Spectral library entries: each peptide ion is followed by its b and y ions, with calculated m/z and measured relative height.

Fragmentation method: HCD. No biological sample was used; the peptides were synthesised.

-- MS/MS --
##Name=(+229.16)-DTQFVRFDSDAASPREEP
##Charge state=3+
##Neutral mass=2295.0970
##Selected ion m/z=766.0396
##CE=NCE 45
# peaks
116.071, 350 (y1)
345.197, 380 (b1)
446.245, 210 (b2)
488.774, 120 (b6²⁺)
574.303, 859 (b3)
619.822, 260 (b8²⁺)
627.310, 180 (y5)
663.338, 40 (b9²⁺)
714.342, 110 (y6)
720.852, 679 (b10²⁺)
721.372, 999 (b4)
756.370, 210 (b11²⁺)
785.379, 80 (y7)
791.889, 110 (b12²⁺)
820.440, 170 (b5)
835.405, 60 (b13²⁺)
856.416, 440 (y8)
971.443, 40 (y9)
976.461, 80 (y17²⁺)
1058.475, 160 (y10)
1173.502, 60 (y11)
1320.570, 70 (y12)
1440.696, 40 (b10)

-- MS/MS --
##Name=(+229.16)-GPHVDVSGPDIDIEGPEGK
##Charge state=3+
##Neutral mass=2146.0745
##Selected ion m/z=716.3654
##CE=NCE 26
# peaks
147.113, 20 (y1)
204.134, 50 (y2)
261.155, 220 (b3²⁺)
310.690, 170 (b4²⁺)
368.203, 999 (b5²⁺)
417.737, 669 (b6²⁺)
430.230, 70 (y4)
461.253, 519 (b7²⁺)
487.251, 210 (y5)
489.764, 390 (b8²⁺)
521.303, 210 (b3)
538.290, 30 (b9²⁺)
585.288, 340 (y11²⁺)
595.804, 350 (b10²⁺)
613.799, 100 (y12²⁺)
616.294, 170 (y6)
620.372, 60 (b4)
652.346, 160 (b11²⁺)
657.315, 60 (y13²⁺)
709.859, 330 (b12²⁺)
729.378, 120 (y7)
735.399, 100 (b5)
766.401, 80 (b13²⁺)
830.923, 120 (b14²⁺)
834.467, 120 (b6)
844.405, 250 (y8)
859.433, 50 (b15²⁺)
921.499, 90 (b7)
957.489, 80 (y9)
972.481, 20 (b17²⁺)
978.521, 140 (b8)
1072.516, 50 (y10)
1169.568, 260 (y11)
1226.590, 190 (y12)
1313.622, 210 (y13)
1412.690, 30 (y14)
1527.717, 40 (y15)

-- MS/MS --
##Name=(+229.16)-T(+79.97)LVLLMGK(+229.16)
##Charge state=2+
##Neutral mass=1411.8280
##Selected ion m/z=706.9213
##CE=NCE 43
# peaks
376.276, 729 (y1)
411.184, 340 (b1)
433.297, 999 (y2)
524.268, 50 (b2)
564.338, 969 (y3)
623.337, 140 (b3)
677.422, 689 (y4)
736.421, 80 (b4)
790.506, 539 (y5)
849.505, 20 (b5)
889.574, 220 (y6)
1002.658, 160 (y7)

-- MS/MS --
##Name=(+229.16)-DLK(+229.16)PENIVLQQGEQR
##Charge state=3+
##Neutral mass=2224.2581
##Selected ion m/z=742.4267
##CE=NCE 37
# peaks
175.119, 410 (y1)
303.178, 460 (y2)
345.197, 589 (b1)
408.273, 569 (b3²⁺)
456.800, 100 (b4²⁺)
458.281, 240 (b2)
489.242, 160 (y4)
521.321, 380 (b5²⁺)
578.342, 999 (b6²⁺)
617.300, 170 (y5)
634.884, 849 (b7²⁺)
684.419, 809 (b8²⁺)
740.961, 320 (b9²⁺)
745.359, 370 (y6)
804.990, 180 (b10²⁺)
815.539, 180 (b3)
858.443, 569 (y7)
869.019, 60 (b11²⁺)
884.499, 140 (y13²⁺)
941.041, 280 (y14²⁺)
957.511, 440 (y8)
962.051, 110 (b13²⁺)
1026.080, 200 (b14²⁺)
1070.595, 140 (y9)
1155.677, 70 (b6)
1184.638, 190 (y10)
1268.761, 80 (b7)
1313.681, 50 (y11)
1410.734, 639 (y12)

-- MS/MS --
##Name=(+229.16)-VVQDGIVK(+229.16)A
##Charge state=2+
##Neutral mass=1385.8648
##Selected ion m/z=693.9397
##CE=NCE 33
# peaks
329.239, 460 (b1)
330.236, 30 (y4²⁺)
428.307, 300 (b2)
447.313, 200 (y2)
546.381, 100 (y3)
556.366, 270 (b3)
649.416, 350 (b8²⁺)
659.465, 40 (y4)
671.393, 999 (b4)
716.487, 989 (y5)
728.414, 50 (b5)
831.514, 290 (y6)
841.498, 60 (b6)
940.567, 70 (b7)
959.572, 170 (y7)
1058.641, 230 (y8)

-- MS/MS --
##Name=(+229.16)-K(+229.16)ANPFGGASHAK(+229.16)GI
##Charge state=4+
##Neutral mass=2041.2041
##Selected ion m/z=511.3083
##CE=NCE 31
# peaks
294.218, 30 (b1²⁺)
329.736, 30 (b2²⁺)
377.742, 270 (y5²⁺)
386.758, 310 (b3²⁺)
421.258, 80 (y6²⁺)
424.242, 40 (y11³⁺)
435.284, 20 (b4²⁺)
475.938, 450 (b10³⁺)
499.617, 260 (b11³⁺)
508.818, 80 (b5²⁺)
513.798, 60 (y9²⁺)
537.329, 70 (b6²⁺)
546.381, 490 (y3)
565.840, 230 (b7²⁺)
601.358, 460 (b8²⁺)
617.418, 589 (y4)
635.859, 320 (y11²⁺)
644.874, 999 (b9²⁺)
713.404, 10 (b10²⁺)
728.399, 10 (y13²⁺)
754.477, 50 (y5)
772.508, 30 (b3)
841.509, 10 (y6)

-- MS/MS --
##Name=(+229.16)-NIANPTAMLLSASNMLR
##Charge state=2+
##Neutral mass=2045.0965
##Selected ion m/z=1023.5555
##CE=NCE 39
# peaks
175.119, 230 (y1)
288.203, 20 (y2)
344.213, 999 (b1)
419.243, 30 (y3)
457.297, 569 (b2)
528.334, 529 (b3)
533.286, 40 (y4)
620.318, 40 (y5)
642.377, 669 (b4)
691.356, 60 (y6)
739.430, 30 (b5)
778.388, 120 (y7)
840.478, 70 (b6)
891.472, 110 (y8)
911.515, 130 (b7)
1004.556, 90 (y9)
1042.555, 110 (b8)
1135.596, 90 (y10)
1155.639, 70 (b9)
1206.633, 100 (y11)
1268.723, 30 (b10)
1307.681, 60 (y12)
1404.734, 539 (y13)
1518.777, 180 (y14)
1589.814, 190 (y15)
1702.898, 50 (y16)

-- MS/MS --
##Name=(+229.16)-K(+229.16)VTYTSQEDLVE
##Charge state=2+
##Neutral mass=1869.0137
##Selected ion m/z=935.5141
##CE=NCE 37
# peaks
148.060, 50 (y1)
247.129, 80 (y2)
569.847, 160 (b6²⁺)
587.428, 200 (b1)
633.877, 200 (b7²⁺)
686.497, 80 (b2)
698.398, 180 (b8²⁺)
755.911, 999 (b9²⁺)
787.544, 80 (b3)
812.453, 50 (b10²⁺)
950.608, 80 (b4)
1051.655, 60 (b5)
1138.687, 50 (b6)
1266.746, 10 (b7)
1510.815, 40 (b9)

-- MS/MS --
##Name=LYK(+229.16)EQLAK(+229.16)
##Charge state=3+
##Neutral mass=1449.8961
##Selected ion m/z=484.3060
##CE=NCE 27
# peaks
224.160, 20 (y2²⁺)
277.155, 100 (b2)
280.702, 20 (y3²⁺)
317.710, 110 (b3²⁺)
376.276, 390 (y1)
382.231, 80 (b4²⁺)
446.260, 180 (b5²⁺)
447.313, 999 (y2)
502.803, 90 (b6²⁺)
538.321, 30 (b7²⁺)
560.397, 669 (y3)
587.882, 390 (y6²⁺)
634.413, 170 (b3)
669.413, 70 (y7²⁺)
688.456, 90 (y4)
763.455, 110 (b4)
817.498, 30 (y5)
891.514, 50 (b5)

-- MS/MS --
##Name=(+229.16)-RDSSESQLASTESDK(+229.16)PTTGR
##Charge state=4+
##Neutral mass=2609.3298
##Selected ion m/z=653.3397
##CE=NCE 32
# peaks
175.119, 90 (y1)
251.153, 130 (b2²⁺)
266.148, 20 (y5²⁺)
338.185, 50 (b4²⁺)
402.706, 260 (b5²⁺)
444.777, 999 (y6²⁺)
446.222, 110 (b6²⁺)
502.290, 70 (y7²⁺)
510.251, 699 (b7²⁺)
531.289, 150 (y5)
545.806, 330 (y8²⁺)
566.793, 559 (b8²⁺)
602.312, 509 (b9²⁺)
610.328, 160 (y9²⁺)
645.828, 220 (b10²⁺)
660.852, 250 (y10²⁺)
694.023, 230 (b15³⁺)
696.352, 80 (b11²⁺)
704.367, 819 (y11²⁺)
739.886, 999 (y12²⁺)
760.873, 120 (b12²⁺)
796.428, 390 (y13²⁺)
804.405, 120 (b5)
812.747, 70 (b19³⁺)
860.457, 90 (y14²⁺)
861.903, 470 (b14²⁺)
891.437, 40 (b6)
903.973, 220 (y15²⁺)
1019.496, 120 (b7)
1055.527, 60 (y18²⁺)
1132.580, 40 (b8)
1203.617, 30 (b9)